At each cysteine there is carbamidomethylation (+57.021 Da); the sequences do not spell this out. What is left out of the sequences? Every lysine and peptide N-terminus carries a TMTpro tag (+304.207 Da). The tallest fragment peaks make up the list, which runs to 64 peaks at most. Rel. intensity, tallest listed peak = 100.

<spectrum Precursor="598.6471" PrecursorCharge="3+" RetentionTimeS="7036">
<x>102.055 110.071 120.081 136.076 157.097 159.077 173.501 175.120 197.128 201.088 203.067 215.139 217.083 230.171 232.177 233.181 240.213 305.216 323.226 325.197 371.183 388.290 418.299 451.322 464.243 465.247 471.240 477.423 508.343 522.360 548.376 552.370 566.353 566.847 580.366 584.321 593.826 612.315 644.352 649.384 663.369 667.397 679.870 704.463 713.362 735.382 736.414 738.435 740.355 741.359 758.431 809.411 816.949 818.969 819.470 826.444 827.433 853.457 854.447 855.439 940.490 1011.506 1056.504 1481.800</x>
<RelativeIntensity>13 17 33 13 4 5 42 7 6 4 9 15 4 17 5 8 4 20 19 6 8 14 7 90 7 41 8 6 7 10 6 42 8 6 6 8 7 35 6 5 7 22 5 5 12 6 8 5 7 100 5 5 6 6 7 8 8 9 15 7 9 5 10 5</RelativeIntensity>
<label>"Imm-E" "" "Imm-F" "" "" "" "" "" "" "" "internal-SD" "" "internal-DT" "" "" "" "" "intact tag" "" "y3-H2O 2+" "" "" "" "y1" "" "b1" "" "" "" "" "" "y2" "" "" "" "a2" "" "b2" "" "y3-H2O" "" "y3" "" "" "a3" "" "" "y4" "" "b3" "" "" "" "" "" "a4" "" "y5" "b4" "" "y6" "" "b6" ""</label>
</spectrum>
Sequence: CFEISDADTK
Conf.: confident
Modifications: only the fixed ones
Error: +1.8 ppm
Matched intensity: 58%
Source protein: Serine/threonine-protein kinase PLK1 (Plk1, Q07832)
Residues: 67-76
Observed mass: 1792.919 Da

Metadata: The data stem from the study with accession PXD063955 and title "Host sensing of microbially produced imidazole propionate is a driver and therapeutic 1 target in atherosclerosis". Species sampled: Mus musculus. The sample was digested using trypsin. Instrument: Orbitrap Fusion; fragmentation: HCD.